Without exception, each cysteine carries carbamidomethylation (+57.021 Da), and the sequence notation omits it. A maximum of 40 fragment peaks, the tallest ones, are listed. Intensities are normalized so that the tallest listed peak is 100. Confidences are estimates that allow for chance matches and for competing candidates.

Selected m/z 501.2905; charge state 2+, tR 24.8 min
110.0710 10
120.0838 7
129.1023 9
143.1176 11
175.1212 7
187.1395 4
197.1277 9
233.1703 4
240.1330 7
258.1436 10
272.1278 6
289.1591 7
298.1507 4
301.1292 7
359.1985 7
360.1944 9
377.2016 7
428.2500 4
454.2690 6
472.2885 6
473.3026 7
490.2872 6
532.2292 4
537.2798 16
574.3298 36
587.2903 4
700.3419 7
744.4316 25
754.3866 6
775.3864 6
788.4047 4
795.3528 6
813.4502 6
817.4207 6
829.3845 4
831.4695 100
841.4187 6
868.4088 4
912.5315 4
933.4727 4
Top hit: AVSGLTLAGGR
Reliability: 99%
PTMs: none | Theoretical neutral mass: 1000.5665 Da | Observed mass: 1000.566 Da | Stretches of unproven order: A1-V2, G4-L5, T6-L7
Peak identities:
110.0710 10 unassigned
120.0838 7 unassigned
129.1023 9 unassigned
143.1176 11 a2
175.1212 7 y1
187.1395 4 unassigned
197.1277 9 unassigned
233.1703 4 unassigned
240.1330 7 b3-H2O
258.1436 10 b3
272.1278 6 unassigned
289.1591 7 y3
298.1507 4 unassigned
301.1292 7 unassigned
359.1985 7 unassigned
360.1944 9 y4
377.2016 7 unassigned
428.2500 4 b5
454.2690 6 unassigned
472.2885 6 unassigned
473.3026 7 unassigned
490.2872 6 unassigned
532.2292 4 unassigned
537.2798 16 unassigned
574.3298 36 y6
587.2903 4 unassigned
700.3419 7 unassigned
744.4316 25 y8
754.3866 6 unassigned
775.3864 6 unassigned
788.4047 4 unassigned
795.3528 6 unassigned
813.4502 6 y9-H2O
817.4207 6 unassigned
829.3845 4 unassigned
831.4695 100 y9
841.4187 6 unassigned
868.4088 4 unassigned
912.5315 4 y10-H2O
933.4727 4 unassigned

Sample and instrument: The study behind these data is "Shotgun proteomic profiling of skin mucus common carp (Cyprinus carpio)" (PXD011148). Sample: Cyprinus carpio. Conditions of this sample: material: skin mucus; treatment: non-exposed control; group: non-exposed control. Protease used: trypsin. MS/MS acquired on TripleTOF 5600.